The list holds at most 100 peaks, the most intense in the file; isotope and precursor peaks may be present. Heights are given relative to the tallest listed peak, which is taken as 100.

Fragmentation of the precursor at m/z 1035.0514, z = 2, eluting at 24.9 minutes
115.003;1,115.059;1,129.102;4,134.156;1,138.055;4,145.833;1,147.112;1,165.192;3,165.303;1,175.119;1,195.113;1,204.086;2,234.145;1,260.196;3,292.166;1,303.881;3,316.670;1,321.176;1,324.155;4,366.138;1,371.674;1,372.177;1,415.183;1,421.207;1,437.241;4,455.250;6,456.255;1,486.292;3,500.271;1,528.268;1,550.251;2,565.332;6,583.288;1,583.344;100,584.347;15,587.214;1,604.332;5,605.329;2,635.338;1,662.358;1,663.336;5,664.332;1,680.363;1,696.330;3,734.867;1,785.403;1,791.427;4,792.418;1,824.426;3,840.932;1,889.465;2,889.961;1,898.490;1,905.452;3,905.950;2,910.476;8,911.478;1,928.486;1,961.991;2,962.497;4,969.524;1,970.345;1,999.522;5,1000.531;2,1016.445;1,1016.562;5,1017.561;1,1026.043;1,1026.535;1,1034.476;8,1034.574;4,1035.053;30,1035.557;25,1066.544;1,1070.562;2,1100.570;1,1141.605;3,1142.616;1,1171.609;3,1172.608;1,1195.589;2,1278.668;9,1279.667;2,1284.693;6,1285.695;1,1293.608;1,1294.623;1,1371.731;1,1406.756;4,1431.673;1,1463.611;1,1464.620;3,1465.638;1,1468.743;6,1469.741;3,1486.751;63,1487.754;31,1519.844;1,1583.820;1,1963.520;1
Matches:
* YKEEIKHATAISDPPELK - very strong, 99%
Modified residues: none
Theoretical neutral mass: 2068.0841 Da
Backbone bonds with an ion: 16 of 17
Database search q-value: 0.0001
Protein: Nebulette (NEBL, O76041)
Residues: 626-643
Taxon: Homo sapiens
Assigned peaks: 129.10 is y1-18 | 147.11 is y1 | 195.11 is internal PP | 260.20 is y2 | 292.17 is b2 | 324.16 is internal PPE | 372.18 is internal EEI | 421.21 is b3 | 437.24 is internal PPEL | 486.29 is y4 | 500.27 is internal KEEI | 550.25 is b4 | 565.33 is y5-18 | 583.34 is y5 | 584.35 is y5 iso1 | 635.34 is a5 | 663.34 is b5 | 680.36 is y6-18 | 734.87 is b13-18^2+ | 785.40 is y7 | 791.43 is b6 | 840.93 is b15^2+ | 889.47 is y16^2+ | 889.96 is y16^2+ iso1 | 898.49 is y8 | 905.45 is b16^2+ | 905.95 is b16^2+ iso1 | 910.48 is b7-18 | 911.48 is b7-18 iso1 | 928.49 is b7 | 961.99 is b17^2+ | 962.50 is b17^2+ iso1 | 969.52 is y9 | 999.52 is b8 | 1000.53 is b8 iso1 | 1026.04 is precursor-18^2+ | 1035.05 is precursor^2+ | 1035.56 is precursor^2+ iso1 | 1070.56 is y10 | 1100.57 is b9 | 1141.61 is y11 | 1142.62 is y11 iso1 | 1171.61 is b10 | 1172.61 is b10 iso1 | 1278.67 is y12 | 1279.67 is y12 iso1 | 1284.69 is b11 | 1285.70 is b11 iso1 | 1371.73 is b12 | 1406.76 is y13 | 1468.74 is b13-18 | 1469.74 is b13-18 iso1 | 1486.75 is b13 | 1487.75 is b13 iso1 | 1519.84 is y14

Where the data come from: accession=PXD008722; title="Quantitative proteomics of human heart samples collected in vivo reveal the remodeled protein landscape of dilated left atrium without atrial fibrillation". The biological material was derived from Homo sapiens. Experimental condition: material: right atrium biopsy; clinical group: mitral valve regurgitation; fraction: 7. Proteolytic enzyme: trypsin. MS instrument: Q Exactive | fragmentation: HCD.